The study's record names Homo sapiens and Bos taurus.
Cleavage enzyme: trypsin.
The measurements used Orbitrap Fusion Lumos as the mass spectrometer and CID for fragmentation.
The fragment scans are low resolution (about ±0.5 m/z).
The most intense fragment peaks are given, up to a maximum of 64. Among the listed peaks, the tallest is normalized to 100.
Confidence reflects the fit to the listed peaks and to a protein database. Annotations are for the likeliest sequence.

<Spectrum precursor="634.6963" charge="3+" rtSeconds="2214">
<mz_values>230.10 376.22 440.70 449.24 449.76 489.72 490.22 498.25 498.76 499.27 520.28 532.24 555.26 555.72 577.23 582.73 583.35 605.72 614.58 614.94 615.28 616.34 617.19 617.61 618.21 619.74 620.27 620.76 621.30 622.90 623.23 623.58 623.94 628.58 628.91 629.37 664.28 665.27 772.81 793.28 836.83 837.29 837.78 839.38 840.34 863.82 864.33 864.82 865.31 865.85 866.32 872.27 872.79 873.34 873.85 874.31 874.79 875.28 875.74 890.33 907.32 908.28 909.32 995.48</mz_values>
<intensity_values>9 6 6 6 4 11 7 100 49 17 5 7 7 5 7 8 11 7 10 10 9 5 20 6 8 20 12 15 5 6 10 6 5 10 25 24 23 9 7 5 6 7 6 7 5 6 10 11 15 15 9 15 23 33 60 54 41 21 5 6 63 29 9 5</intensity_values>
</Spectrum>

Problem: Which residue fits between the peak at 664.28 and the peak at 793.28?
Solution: The separation is 129.00, consistent with glutamate (E) at residue mass 129.04.

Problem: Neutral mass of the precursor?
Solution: 1901.067 Da, obtained as 3 × (m/z − 1.00728).

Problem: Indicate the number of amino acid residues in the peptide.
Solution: 11 residues long.

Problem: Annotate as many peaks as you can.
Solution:
y1	376.22
b4++	498.25
y3	520.28
b5++	555.26
b6++	619.74
p-H2O+++	628.91
y5	664.28
y5 13C	665.27
y6	793.28
y7	907.32
y7 13C	908.28
b4	995.48

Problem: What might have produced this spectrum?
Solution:
1) [TMT6plex]-RK[TMT6plex]HDNEGSGSK[TMT6plex], firm

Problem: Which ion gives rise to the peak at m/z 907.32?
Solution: The ion observed at m/z 907.32 is y7. It represents the last 7 residues (NEGSGSK), charge 1+.

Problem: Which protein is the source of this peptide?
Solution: X-ray repair cross-complementing protein 6 (XRCC6, P12956, Homo sapiens), residues 543 to 553.

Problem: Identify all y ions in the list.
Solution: y1, y3, y5, y6 and y7.

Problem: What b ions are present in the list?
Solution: b4, b5 and b6.